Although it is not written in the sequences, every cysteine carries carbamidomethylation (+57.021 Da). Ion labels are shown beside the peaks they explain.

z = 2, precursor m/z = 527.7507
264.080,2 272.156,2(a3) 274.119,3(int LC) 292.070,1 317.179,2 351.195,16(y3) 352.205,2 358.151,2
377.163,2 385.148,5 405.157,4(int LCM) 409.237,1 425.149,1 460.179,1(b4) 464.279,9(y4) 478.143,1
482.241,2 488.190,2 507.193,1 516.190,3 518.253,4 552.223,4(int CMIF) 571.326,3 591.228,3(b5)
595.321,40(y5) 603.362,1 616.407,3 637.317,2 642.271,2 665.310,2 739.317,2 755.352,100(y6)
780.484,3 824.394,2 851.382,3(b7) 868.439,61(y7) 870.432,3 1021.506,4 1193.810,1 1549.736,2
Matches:
1) GELCMIFGK - 99%
PTMs: only the fixed ones | Calculated mass: 1053.4987 Da | Error: -11.3 ppm | Cleavages seen: 6 of 8 | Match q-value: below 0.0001 | Protein: Dienelactone hydrolase domain-containing protein (PDIGIT_LOCUS10013, A0A9W4XX11) | Residues: 156-164 | Organism: Periconia digitata | Residues the ladder does not order: G1-E2, G8-K9

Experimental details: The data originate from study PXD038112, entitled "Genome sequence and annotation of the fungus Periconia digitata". Biological source: Periconia digitata. Recorded for this sample: strain: Y3 (CNCM I-4278); material: mycelium. The proteins were cleaved with trypsin. Instrument: timsTOF Pro.